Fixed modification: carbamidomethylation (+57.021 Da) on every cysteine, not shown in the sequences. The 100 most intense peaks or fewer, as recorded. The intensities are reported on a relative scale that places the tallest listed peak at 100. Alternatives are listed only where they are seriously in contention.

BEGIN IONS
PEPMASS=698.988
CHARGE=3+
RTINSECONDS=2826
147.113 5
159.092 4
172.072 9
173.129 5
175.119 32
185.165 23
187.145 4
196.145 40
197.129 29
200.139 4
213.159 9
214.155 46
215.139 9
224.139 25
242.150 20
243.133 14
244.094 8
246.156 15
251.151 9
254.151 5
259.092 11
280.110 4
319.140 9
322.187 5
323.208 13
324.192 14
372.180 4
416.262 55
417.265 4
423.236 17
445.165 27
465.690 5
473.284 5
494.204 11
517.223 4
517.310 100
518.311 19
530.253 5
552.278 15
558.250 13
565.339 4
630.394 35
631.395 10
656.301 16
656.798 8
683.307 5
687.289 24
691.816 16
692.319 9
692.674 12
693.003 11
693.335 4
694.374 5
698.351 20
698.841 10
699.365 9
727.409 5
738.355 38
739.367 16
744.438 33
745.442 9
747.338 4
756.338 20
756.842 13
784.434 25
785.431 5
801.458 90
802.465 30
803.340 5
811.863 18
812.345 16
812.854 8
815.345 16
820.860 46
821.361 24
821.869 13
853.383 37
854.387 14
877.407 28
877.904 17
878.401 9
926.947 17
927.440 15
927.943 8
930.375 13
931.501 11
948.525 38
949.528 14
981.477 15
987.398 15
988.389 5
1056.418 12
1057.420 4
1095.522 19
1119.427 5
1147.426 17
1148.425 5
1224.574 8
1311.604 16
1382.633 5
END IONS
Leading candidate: FCHLEQDGCFGNLTGIAR, probability 99%
Elemental formula: C89H135N27O28S2; Share of listed intensity explained: 49%; Bond coverage: 14 of 17; Taxon: Verticillium dahliae; Order not fixed by the main ion series: F1-H3, G15-I16
Identified fragments: 172.072 internal GN, 175.119 y1, 187.145 internal LT-CO, 197.129 internal LT-H2O, 215.139 internal LT, 242.150 internal GIA, 243.133 internal LE, 244.094 internal QD, 246.156 y2, 251.151 internal HL, 280.110 a2, 319.140 internal FGN, 416.262 y4, 417.265 y4 M+1, 445.165 b3, 465.690 b7²⁺, 494.204 b8²⁺, 517.310 y5, 518.311 y5 M+1, 530.253 a4, 558.250 b4, 630.394 y6, 631.395 y6 M+1, 687.289 b5, 727.409 y7-NH3, 744.438 y7, 745.442 y7 M+1, 784.434 y8-NH3, 785.431 y8-NH3 M+1, 801.458 y8, 802.465 y8 M+1, 815.345 b6, 930.375 b7, 931.501 y9-NH3, 948.525 y9, 949.528 y9 M+1, 987.398 b8, 1119.427 a9, 1147.426 b9, 1148.425 b9 M+1

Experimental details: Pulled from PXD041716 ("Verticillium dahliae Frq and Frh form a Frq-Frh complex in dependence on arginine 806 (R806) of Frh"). Sample organism: Verticillium dahliae JR2. Sample conditions: strain: JR2; material: mycelium; medium: simulated xylem medium (liquid); time: 2 days. Protease used: trypsin. Acquisition details: instrument Q Exactive HF, fragmentation HCD.